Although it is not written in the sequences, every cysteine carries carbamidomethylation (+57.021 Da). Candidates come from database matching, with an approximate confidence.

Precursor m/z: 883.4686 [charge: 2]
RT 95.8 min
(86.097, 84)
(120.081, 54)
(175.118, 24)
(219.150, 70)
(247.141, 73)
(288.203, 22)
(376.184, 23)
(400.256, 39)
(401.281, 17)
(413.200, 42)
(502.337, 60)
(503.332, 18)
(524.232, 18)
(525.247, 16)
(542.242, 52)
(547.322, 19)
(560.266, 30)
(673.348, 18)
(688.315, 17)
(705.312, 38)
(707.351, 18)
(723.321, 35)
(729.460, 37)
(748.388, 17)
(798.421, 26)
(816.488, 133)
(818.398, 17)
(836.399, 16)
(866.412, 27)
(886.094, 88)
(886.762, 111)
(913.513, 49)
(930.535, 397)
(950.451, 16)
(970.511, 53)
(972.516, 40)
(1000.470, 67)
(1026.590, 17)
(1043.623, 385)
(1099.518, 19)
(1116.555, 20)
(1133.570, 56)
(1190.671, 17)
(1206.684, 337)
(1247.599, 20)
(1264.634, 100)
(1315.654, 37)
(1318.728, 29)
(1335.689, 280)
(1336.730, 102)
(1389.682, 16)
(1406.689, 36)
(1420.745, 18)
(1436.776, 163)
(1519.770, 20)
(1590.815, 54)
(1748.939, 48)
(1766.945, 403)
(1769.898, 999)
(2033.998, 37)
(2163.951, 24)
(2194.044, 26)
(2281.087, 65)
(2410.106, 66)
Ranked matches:
1) ESITEYLNSNITLLR | very high, 99%
Mods: none
Chemical formula: C77H128N20O27
Calculated mass: 1764.9258 Da
Intensity explained: 38%
Backbone bonds with an ion: 10 of 14
Neutral mass: 1764.923 Da
Order not shown by the fragments: E1-I3, T4-E5, N10-I11
Ions assigned:
(86.097, 84) imm L/I
(120.081, 54) unassigned
(175.118, 24) y1
(219.150, 70) unassigned
(247.141, 73) unassigned
(288.203, 22) y2
(376.184, 23) unassigned
(400.256, 39) unassigned
(401.281, 17) y3
(413.200, 42) b4-H2O
(502.337, 60) y4
(503.332, 18) unassigned
(524.232, 18) unassigned
(525.247, 16) unassigned
(542.242, 52) b5-H2O
(547.322, 19) unassigned
(560.266, 30) b5
(673.348, 18) unassigned
(688.315, 17) unassigned
(705.312, 38) b6-H2O
(707.351, 18) unassigned
(723.321, 35) b6
(729.460, 37) y6
(748.388, 17) unassigned
(798.421, 26) unassigned
(816.488, 133) y7
(818.398, 17) b7-H2O
(836.399, 16) b7
(866.412, 27) unassigned
(886.094, 88) unassigned
(886.762, 111) unassigned
(913.513, 49) y8-NH3
(930.535, 397) y8
(950.451, 16) b8
(970.511, 53) unassigned
(972.516, 40) unassigned
(1000.470, 67) unassigned
(1026.590, 17) y9-NH3
(1043.623, 385) y9
(1099.518, 19) unassigned
(1116.555, 20) unassigned
(1133.570, 56) unassigned
(1190.671, 17) unassigned
(1206.684, 337) y10
(1247.599, 20) b11-NH3
(1264.634, 100) unassigned
(1315.654, 37) unassigned
(1318.728, 29) unassigned
(1335.689, 280) unassigned
(1336.730, 102) unassigned
(1389.682, 16) unassigned
(1406.689, 36) unassigned
(1420.745, 18) unassigned
(1436.776, 163) y12
(1519.770, 20) unassigned
(1590.815, 54) unassigned
(1748.939, 48) unassigned
(1766.945, 403) unassigned
(1769.898, 999) unassigned
(2033.998, 37) unassigned
(2163.951, 24) unassigned
(2194.044, 26) unassigned
(2281.087, 65) unassigned
(2410.106, 66) unassigned

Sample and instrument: The origin of the sample is Pseudomonas fluorescens. Pseudomonas fluorescens isolates from an apple packhouse that inhibit Listeria on solid media were profiled by whole-cell lysate proteomics to compare secretion system proteins, especially the type VI secretion system, among strains. Four strains were analysed. Cultures grown 24 h in BHI broth, pelleted; whole-cell lysates urea-denatured, cysteines alkylated with iodoacetamide, trypsin digested; nanoLC-MS/MS on TripleTOF 6600 with information-dependent acquisition, ProteinPilot search against UniProt P. fluorescens. Sample details: material: cells; medium: BHI broth; time: 24 h growth; extract: whole-cell lysate, tryptic digest. Digestion protease: trypsin. The spectra were recorded on TripleTOF 6600.